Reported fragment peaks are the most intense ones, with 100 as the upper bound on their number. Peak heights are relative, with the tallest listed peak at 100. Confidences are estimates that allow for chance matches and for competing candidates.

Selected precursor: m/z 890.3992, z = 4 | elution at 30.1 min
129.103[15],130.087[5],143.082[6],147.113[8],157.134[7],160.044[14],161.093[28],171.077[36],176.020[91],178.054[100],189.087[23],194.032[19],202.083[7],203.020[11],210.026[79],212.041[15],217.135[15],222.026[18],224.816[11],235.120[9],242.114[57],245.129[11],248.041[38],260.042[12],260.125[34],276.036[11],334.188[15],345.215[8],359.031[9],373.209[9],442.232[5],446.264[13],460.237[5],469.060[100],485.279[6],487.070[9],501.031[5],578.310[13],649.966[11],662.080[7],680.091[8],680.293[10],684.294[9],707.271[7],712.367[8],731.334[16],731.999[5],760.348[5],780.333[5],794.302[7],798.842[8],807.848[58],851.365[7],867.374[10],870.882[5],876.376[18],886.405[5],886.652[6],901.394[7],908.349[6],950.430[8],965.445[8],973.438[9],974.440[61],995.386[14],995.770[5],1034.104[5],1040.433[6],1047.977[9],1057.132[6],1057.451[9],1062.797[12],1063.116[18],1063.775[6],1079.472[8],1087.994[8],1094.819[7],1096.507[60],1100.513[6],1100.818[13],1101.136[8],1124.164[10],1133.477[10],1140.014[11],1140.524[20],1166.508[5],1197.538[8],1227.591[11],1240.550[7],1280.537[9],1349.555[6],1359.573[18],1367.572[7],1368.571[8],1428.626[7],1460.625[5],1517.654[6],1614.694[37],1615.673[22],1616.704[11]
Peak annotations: 129.10 (y_1-H2O), 130.09 (y_1-NH3), 147.11 (y_1), 161.09 (a_2), 171.08 (b_2-H2O), 189.09 (b_2), 202.08 (int. SN), 217.14 (int. PF-CO), 235.12 (int. HP), 242.11 (b_3-H2O), 245.13 (int. PF), 260.13 (b_3), 334.19 (int. PVH), 345.22 (a_4), 373.21 (b_4), 442.23 (b_5-H2O), 446.26 (y_4), 460.24 (b_5), 578.31 (int. PFPVH), 649.97 (y_17+++), 680.29 (y_11++), 684.29 (b_13++), 712.37 (y_6), 731.33 (y_19+++), 760.35 (y_20+++), 798.84 (y_14-H2O++), 807.85 (y_14++), 867.37 (y_15-H2O++), 876.38 (y_15++), 950.43 (b_9), 965.45 (y_17-H2O++), 973.44 (y_8), 974.44 (y_17++), 1047.98 (y_18++), 1057.45 (b_29+++), 1062.80 (y_28+++), 1079.47 (b_10), 1087.99 (y_19-NH3++), 1096.51 (y_19++), 1100.51 (b_21++), 1124.16 (y_30+++), 1133.48 (y_9), 1140.01 (y_20++), 1140.52 (b_22-NH3++), 1166.51 (b_11), 1240.55 (y_22++), 1280.54 (b_12), 1349.56 (b_13-H2O), 1359.57 (y_11), 1367.57 (b_13), 1368.57 (b_13 isotope), 1428.63 (y_25++), 1460.63 (y_12), 1517.65 (y_13), 1614.69 (y_14)
Candidate peptides: {"TSALSDKSC[Carbamidomethyl]ESNSPFPVHPGTPEC[Carbamidomethyl]C[Carbamidomethyl]THEGLEK": "99%"}
PTMs: carbamidomethylation on C9, carbamidomethylation on C24 and carbamidomethylation on C25; Mass error: +5.0 ppm; Matched intensity: 52%; Species: Bos taurus; Precursor neutral mass: 3557.568 Da; Residues the ladder does not order: T1-S2, D6-K7, S8-C9, P16-V17, P22-E23, C25-T26, H27-E28, L30-E31

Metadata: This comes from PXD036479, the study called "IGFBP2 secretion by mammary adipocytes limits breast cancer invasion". Sample organism: Homo sapiens. Proteolytic enzyme: trypsin. MS instrument: Q Exactive HF | fragmentation: HCD.